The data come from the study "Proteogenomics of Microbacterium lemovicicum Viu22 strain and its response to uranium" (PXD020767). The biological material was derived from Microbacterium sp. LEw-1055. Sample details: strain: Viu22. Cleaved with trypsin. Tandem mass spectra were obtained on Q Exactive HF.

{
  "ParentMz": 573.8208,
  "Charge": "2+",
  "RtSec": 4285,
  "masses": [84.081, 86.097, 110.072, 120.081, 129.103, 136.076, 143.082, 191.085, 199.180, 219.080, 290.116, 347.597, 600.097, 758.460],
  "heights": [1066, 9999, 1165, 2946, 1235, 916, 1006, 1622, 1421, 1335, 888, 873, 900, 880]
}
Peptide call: SMAVAATLLGGR (0.90)
Mods: none | Backbone bonds with an ion: 3 of 11 | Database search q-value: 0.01 | Precursor neutral mass: 1145.627 Da
Marked peaks:
mz,ion
86.097,imm(L/I)
143.082,int AA
191.085,a(2)
219.080,b(2)
290.116,b(3)
758.460,y(8)